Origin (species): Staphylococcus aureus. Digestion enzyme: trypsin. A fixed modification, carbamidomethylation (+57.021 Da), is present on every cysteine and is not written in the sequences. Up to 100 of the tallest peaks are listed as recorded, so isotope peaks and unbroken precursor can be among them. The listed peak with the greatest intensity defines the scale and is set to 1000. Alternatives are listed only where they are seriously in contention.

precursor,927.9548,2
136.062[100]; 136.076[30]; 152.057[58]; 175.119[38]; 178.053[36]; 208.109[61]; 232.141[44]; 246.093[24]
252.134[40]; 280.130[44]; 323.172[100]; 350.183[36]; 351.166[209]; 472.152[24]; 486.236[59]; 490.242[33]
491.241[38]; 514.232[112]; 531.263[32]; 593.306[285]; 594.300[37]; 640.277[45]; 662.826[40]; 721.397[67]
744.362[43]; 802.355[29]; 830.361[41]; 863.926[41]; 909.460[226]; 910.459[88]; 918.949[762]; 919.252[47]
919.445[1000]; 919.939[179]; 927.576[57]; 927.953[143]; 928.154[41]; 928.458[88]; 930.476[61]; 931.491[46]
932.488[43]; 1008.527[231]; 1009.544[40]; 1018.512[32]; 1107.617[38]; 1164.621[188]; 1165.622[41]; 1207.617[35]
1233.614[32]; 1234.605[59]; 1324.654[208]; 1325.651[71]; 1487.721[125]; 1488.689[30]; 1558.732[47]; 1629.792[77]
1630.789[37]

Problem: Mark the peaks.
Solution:
- 136.076: Imm-Y
- 175.119: y1
- 208.109: b2-H2O
- 232.141: y2
- 280.130: b3-NH3
- 350.183: b4-H2O
- 351.166: b4-NH3
- 514.232: b5-NH3
- 531.263: b5
- 593.306: y5
- 662.826: y12²⁺
- 721.397: y6
- 744.362: y13²⁺
- 830.361: b8-NH3
- 863.926: y16²⁺
- 909.460: y8
- 910.459: y8+i
- 918.949: parent-H2O²⁺
- 919.445: parent-NH3²⁺
- 919.939: parent-NH3²⁺+i
- 927.953: parent²⁺
- 928.458: parent²⁺+i
- 1008.527: y9
- 1164.621: y11
- 1165.622: y11+i
- 1324.654: y12
- 1325.651: y12+i
- 1487.721: y13
- 1629.792: y15
- 1630.789: y15+i

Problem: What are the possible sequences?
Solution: {"QPAAYCGVVGMKPTYGR": "near certain"}

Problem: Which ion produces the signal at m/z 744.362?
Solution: The ion y13²⁺ gives the peak at m/z 744.362; it corresponds to the last 13 residues (YCGVVGMKPTYGR), charge 2+.

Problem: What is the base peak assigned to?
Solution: It is parent-NH3²⁺ at m/z 919.445: the whole peptide after loss of ammonia.

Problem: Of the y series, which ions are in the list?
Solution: y1, y2, y5, y6, y8, y9, y11, y12, y13, y15 and y16.

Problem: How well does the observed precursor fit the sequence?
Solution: The calculated value is m/z 927.9531, and the resulting error is +1.8 ppm.